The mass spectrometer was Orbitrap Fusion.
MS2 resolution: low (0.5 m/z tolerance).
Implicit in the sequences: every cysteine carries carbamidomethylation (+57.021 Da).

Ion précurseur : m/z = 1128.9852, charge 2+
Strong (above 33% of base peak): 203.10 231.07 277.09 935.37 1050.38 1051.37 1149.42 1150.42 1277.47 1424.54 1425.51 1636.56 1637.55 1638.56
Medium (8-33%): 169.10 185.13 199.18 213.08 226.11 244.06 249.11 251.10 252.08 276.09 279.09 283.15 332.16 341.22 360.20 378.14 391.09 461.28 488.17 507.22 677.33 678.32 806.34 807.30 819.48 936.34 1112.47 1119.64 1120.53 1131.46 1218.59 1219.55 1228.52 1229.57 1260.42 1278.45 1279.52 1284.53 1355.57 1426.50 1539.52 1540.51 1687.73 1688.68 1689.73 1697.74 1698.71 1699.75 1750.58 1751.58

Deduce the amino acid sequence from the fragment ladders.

The uncharged mass of the precursor at m/z 1128.9852 (2+) is 2255.956 Da.

Here is the y series, read from the C-terminus and starting from water plus a proton (19.018):
y(n) 185.13: +166.11 = an unread stretch
y(n) 332.16: +147.03 = F
y(n) 461.28: +129.12 = E
y(n) 677.33: +216.05 = perhaps D + T, or E + S (order unknown)
y(n) 806.34: +129.01 = E
y(n) 935.37: +129.03 = E
y(n) 1050.38: +115.01 = D
y(n) 1149.42: +99.04 = V
y(n) 1277.47: +128.05 = K/Q
y(n) 1424.54: +147.07 = F
y(n) 1539.52: +114.98 = D
y(n) 1636.56: +97.04 = P
y(n) 1750.58: +114.02 = N
Final y -> MH+: 506.38 = an unread stretch

Reading from the N-terminal end, the b series starts at a proton (1.007):
b2 231.07: +230.06 = perhaps D + D, or E + T, or M + V (order unknown)
b3 378.14: +147.07 = F
b4 507.22: +129.08 = E

Combined: {230.06}FENPDF(K/Q)VDEE{216.05}EF{166.11}. These steps give only the mass of each gap.

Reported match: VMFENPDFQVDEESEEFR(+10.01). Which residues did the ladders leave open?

VM accounts for the 230.06 gap (calc. 230.109).
SE accounts for the 216.05 gap (calc. 216.075).
R(+10.01) accounts for the 166.11 gap (calc. 166.109).
The peptide's calculated mass is 2255.956 Da.

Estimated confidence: 0.99
Fragment ions: 185.13 (y_1+), 203.10 (a_2+), 213.08 (b_2-H2O+), 231.07 (b_2+), 332.16 (y_2+), 360.20 (b_3-H2O+), 378.14 (b_3+), 461.28 (y_3+), 507.22 (b_4+), 677.33 (y_5+), 678.32 (y_5+ isotope), 806.34 (y_6+), 807.30 (y_6+ isotope), 935.37 (y_7+), 936.34 (y_7+ isotope), 1050.38 (y_8+), 1051.37 (y_8+ isotope), 1131.46 (y_9-H2O+), 1149.42 (y_9+), 1150.42 (y_9+ isotope), 1260.42 (y_10-NH3+), 1277.47 (y_10+), 1278.45 (y_10+ isotope), 1424.54 (y_11+), 1425.51 (y_11+ isotope), 1539.52 (y_12+), 1540.51 (y_12+ isotope), 1636.56 (y_13+), 1637.55 (y_13+ isotope), 1750.58 (y_14+), 1751.58 (y_14+ isotope)